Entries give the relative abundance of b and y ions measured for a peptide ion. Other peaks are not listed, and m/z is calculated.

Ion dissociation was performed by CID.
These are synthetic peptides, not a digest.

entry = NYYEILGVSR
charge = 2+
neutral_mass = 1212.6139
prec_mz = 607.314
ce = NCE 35
m/z       RA        Annotation
175.119   1         y1
262.151   21        y2
266.166   1         y5^2+
278.114   22        b2
361.219   11        y3
387.229   1         y7^2+
418.241   80        y4
441.177   22        b3
468.761   3         y8^2+
531.325   31        y5
550.293   5         y9^2+
570.219   17        b4
644.409   19        y6
683.304   22        b5
773.452   38        y7
796.388   50        b6
853.409   7         b7
936.515   100       y8
952.477   27        b8
1039.510  5         b9
1099.578  1         y9

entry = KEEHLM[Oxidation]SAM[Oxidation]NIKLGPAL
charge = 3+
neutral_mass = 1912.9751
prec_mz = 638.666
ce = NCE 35
m/z       RA        Annotation
203.139   4         y2
258.145   5         b2
300.192   12        y3
319.169   1         b5^2+
356.242   1         y7^2+
357.213   8         y4
387.187   5         b3
392.687   27        b6^2+
413.263   6         y8^2+
436.203   5         b7^2+
470.297   14        y5
471.721   62        b8^2+
486.781   23        y9^2+
524.246   25        b4
545.239   50        b9^2+
565.816   25        y11^2+
598.392   100       y6
602.260   46        b10^2+
658.802   69        b11^2+
695.875   19        y13^2+
711.476   30        y7
722.850   20        b12^2+
764.405   19        y14^2+
779.392   21        b13^2+
784.366   17        b6
807.903   35        b14^2+
825.519   61        y8
828.926   22        y15^2+
856.429   6         b15^2+
871.398   10        b7
891.948   67        b16^2+
893.447   42        y16^2+
942.435   21        b8
972.555   53        y9
1043.592  7         y10
1089.470  3         b9
1130.624  5         y11
1203.513  2         b10
1277.659  1         y12
1316.597  5         b11
1390.743  1         y13

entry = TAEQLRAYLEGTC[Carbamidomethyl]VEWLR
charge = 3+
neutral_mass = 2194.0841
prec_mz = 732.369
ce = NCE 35
m/z       RA        Annotation
288.203   14        y2
302.135   5         b3
302.166   5         y4^2+
350.193   6         b6^2+
430.193   4         b4
431.716   16        y6^2+
467.243   18        b8^2+
474.282   57        y3
482.239   20        y7^2+
510.750   16        y8^2+
523.785   54        b9^2+
543.277   11        b5
575.271   26        y9^2+
588.306   100       b10^2+
603.325   72        y4
616.817   53        b11^2+
667.341   47        b12^2+
702.393   86        y5
748.864   5         y12^2+
770.416   5         b7
796.891   36        b14^2+
861.412   76        b15^2+
862.424   39        y6
883.456   82        y14^2+
933.479   49        b8
947.486   25        y15^2+
963.472   31        y7
1010.993  46        b17^2+
1012.007  32        y16^2+
1020.493  39        y8
1046.563  34        b9
1047.526  19        y17^2+
1149.536  22        y9
1175.605  26        b10
1232.627  12        b11
1333.675  5         b12
1425.683  1         y11
1493.705  1         b13
1496.720  1         y12

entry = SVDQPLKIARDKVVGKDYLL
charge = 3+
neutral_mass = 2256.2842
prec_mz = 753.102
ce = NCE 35
m/z       RA        Annotation
245.186   3         y2
302.135   5         b3
326.189   2         y5^2+
404.234   2         y7^2+
408.249   1         y3
430.193   5         b4
441.258   1         b8^2+
476.777   1         b9^2+
523.276   2         y4
527.246   1         b5
554.827   4         b10^2+
575.329   5         y10^2+
612.341   27        b11^2+
640.330   10        b6
651.371   7         y5
653.380   16        y11^2+
676.388   23        b12^2+
708.393   29        y6
725.922   17        b13^2+
745.440   10        y13^2+
768.425   4         b7
775.457   29        b14^2+
803.967   2         b15^2+
807.461   10        y7
809.488   9         y14^2+
866.030   10        y15^2+
868.015   29        b16^2+
881.509   8         b8
906.529   1         y8
914.556   100       y16^2+
925.528   33        b17^2+
952.546   4         b9
978.586   12        y17^2+
1007.060  20        b18^2+
1034.625  13        y9
1036.099  71        y18^2+
1063.602  18        b19^2+
1085.633  1         y19^2+
1108.647  1         b10
1149.651  3         y10
1223.674  2         b11
1305.753  1         y11
1351.769  1         b12
1376.790  1         y12
1489.874  1         y13
1549.906  1         b14

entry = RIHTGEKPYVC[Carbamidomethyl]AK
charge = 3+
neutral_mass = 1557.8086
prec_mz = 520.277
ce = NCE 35
m/z       RA        Annotation
147.113   1         y1
204.129   1         b3^2+
218.150   3         y2
239.128   1         y4^2+
254.653   1         b4^2+
270.192   4         b2
283.164   2         b5^2+
347.685   8         b6^2+
369.186   41        y6^2+
378.181   6         y3
407.251   17        b3
411.733   51        b7^2+
433.234   10        y7^2+
460.259   4         b8^2+
477.249   13        y4
508.299   17        b4
526.266   1         y9^2+
565.320   7         b5
576.790   9         y10^2+
591.325   7         b10^2+
640.312   13        y5
645.319   3         y11^2+
671.340   19        b11^2+
694.363   53        b6
701.861   4         y12^2+
706.859   16        b12^2+
737.365   100       y6
822.458   22        b7
865.460   5         y7
994.503   1         y8
1051.524  1         y9
1082.574  1         b9
1152.572  1         y10
1181.643  1         b10

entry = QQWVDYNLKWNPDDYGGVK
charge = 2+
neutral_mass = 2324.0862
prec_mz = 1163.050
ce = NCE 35
m/z       RA        Annotation
360.224   5         y4
443.204   2         b3
523.287   97        y5
542.272   5         b4
575.762   1         y10^2+
588.296   1         b9^2+
638.314   58        y6
657.299   4         b5
681.336   2         b10^2+
738.357   1         b11^2+
753.341   7         y7
753.373   7         y13^2+
786.883   3         b12^2+
820.362   3         b6
834.904   100       y14^2+
844.397   1         b13^2+
850.394   99        y8
892.418   15        y15^2+
901.910   5         b14^2+
934.405   8         b7
941.952   4         y16^2+
964.437   96        y9
983.442   7         b15^2+
1011.953  9         b16^2+
1034.992  23        y17^2+
1047.489  9         b8
1089.998  37        b18^2+
1150.516  87        y10
1175.584  3         b9
1278.611  66        y11
1361.664  18        b10
1391.695  14        y12
1475.707  18        b11
1505.738  22        y13
1668.802  55        y14
1687.786  14        b13
1783.829  22        y15
1802.813  27        b14
1882.897  7         y16
1965.877  4         b15

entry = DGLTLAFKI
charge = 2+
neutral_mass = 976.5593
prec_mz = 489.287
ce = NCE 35
m/z       RA        Annotation
132.102   1         y1
173.056   2         b2
239.655   1         y4^2+
260.197   43        y2
286.140   33        b3
296.197   1         y5^2+
387.187   31        b4
403.263   5         y7^2+
407.265   31        y3
423.740   74        b8^2+
431.773   1         y8^2+
478.302   44        y4
500.271   22        b5
571.309   36        b6
591.386   46        y5
692.434   93        y6
718.377   80        b7
805.518   5         y7
846.472   100       b8
862.540   1         y8

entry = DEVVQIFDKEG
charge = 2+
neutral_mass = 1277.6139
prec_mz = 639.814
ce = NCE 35
m/z       RA        Annotation
205.082   1         y2
245.077   6         b2
298.140   2         y5^2+
333.177   3         y3
344.145   10        b3
443.214   9         b4
448.204   6         y4
468.245   1         y8^2+
537.777   9         b9^2+
571.272   5         b5
582.301   2         y10^2+
595.272   13        y5
602.298   100       b10^2+
684.356   13        b6
708.356   5         y6
831.425   9         b7
836.415   7         y7
935.483   5         y8
946.452   6         b8
1034.552  2         y9
1074.547  11        b9
1203.589  1         b10

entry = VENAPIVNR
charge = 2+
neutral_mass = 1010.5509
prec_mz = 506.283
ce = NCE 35
m/z       RA        Annotation
175.119   1         y1
229.118   24        b2
251.161   1         y4^2+
289.162   8         y2
299.687   5         y5^2+
335.206   1         y6^2+
343.161   21        b3
388.230   8         y3
392.227   6         y7^2+
414.198   55        b4
456.749   5         y8^2+
501.314   1         y4
511.251   1         b5
598.367   100       y5
624.335   3         b6
669.404   17        y6
723.404   5         b7
783.447   69        y7
837.446   1         b8
912.490   2         y8

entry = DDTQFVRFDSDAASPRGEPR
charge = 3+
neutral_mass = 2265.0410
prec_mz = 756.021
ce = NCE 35
m/z       RA        Annotation
231.061   1         b2
272.172   17        y2
332.109   1         b3
356.198   1         y6^2+
399.714   1         y7^2+
401.214   1         y3
435.233   1         y8^2+
458.236   1         y4
460.167   1         b4
470.752   18        y9^2+
505.241   1         b8^2+
528.265   1         y10^2+
562.754   1         b9^2+
571.781   4         y11^2+
606.270   1         b10^2+
607.236   1         b5
614.337   1         y5
629.295   1         y12^2+
663.784   1         b11^2+
699.302   1         b12^2+
702.829   1         y13^2+
706.304   1         b6
711.390   1         y6
734.821   1         b13^2+
778.337   1         b14^2+
798.422   1         y7
826.863   1         b15^2+
830.414   1         y15^2+
862.405   1         b7
869.459   1         y8
904.914   1         b16^2+
933.424   2         b17^2+
940.496   6         y9
967.977   1         y17^2+
997.946   100       b18^2+
1009.474  1         b8
1018.501  1         y18^2+
1046.472  2         b19^2+
1055.523  1         y10
1076.014  1         y19^2+
1124.501  5         b9
1142.555  1         y11
1211.533  1         b10
1257.582  1         y12
1326.560  8         b11
1397.597  1         b12
1468.634  1         b13
1555.666  1         b14

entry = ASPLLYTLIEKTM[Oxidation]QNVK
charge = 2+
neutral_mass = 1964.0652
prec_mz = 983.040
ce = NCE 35
m/z       RA        Annotation
360.224   4         y3
369.213   5         b4
482.297   14        b5
488.283   10        y4
610.339   3         y10^2+
615.361   1         b11^2+
635.318   14        y5
645.361   15        b6
660.863   6         y11^2+
665.884   2         b12^2+
736.366   50        y6
739.402   2         b13^2+
742.395   18        y12^2+
746.408   10        b7
798.937   10        y13^2+
803.431   6         b14^2+
855.479   10        y14^2+
859.492   25        b8
860.453   23        b15^2+
864.461   50        y7
904.005   100       y15^2+
909.987   53        b16^2+
947.521   20        y16^2+
972.576   10        b9
993.503   31        y8
1101.619  25        b10
1106.587  55        y9
1219.672  29        y10
1229.714  7         b11
1320.719  44        y11
1330.762  12        b12
1477.797  6         b13
1483.782  31        y12
1596.867  5         y13
1605.856  3         b14
1709.951  1         y14
1719.899  4         b15
1807.003  1         y15
1818.967  3         b16